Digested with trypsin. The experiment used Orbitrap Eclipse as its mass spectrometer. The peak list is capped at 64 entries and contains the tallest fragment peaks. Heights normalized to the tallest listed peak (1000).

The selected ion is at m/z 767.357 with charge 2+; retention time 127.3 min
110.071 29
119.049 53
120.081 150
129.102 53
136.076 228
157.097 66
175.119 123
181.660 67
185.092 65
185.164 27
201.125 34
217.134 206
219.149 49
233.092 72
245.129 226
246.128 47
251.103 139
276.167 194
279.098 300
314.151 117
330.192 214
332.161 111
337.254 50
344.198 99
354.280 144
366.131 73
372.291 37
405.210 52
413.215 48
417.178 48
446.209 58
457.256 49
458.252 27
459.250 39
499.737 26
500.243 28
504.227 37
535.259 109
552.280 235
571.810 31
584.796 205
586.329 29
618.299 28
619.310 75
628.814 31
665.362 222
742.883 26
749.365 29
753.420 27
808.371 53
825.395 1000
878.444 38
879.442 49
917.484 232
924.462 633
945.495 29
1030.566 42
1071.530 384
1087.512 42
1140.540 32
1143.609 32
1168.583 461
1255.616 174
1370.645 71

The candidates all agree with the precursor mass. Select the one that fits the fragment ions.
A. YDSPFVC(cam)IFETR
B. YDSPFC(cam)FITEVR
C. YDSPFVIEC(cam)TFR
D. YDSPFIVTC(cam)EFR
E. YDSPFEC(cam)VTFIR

A; YDSPFVC(cam)IFETR.

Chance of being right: 0.99
Labelled peaks: 120.081: Imm-F, 136.076: Imm-Y, 157.097: internal-SP-CO, 175.119: y1+, 185.092: internal-SP, 217.134: internal-PF-CO, 245.129: internal-PF, 251.103: a2+, 276.167: y2+, 279.098: b2+, 314.151: internal-SPF-H2O, 332.161: internal-SPF, 344.198: internal-PFV, 366.131: b3+, 405.210: y3+, 504.227: internal-PFVC(cam), 552.280: y4+, 584.796: y9++, 619.310: y10-H2O++, 665.362: y5+, 808.371: y6-NH3+, 825.395: y6+, 924.462: y7+, 1071.530: y8+, 1168.583: y9+, 1255.616: y10+, 1370.645: y11+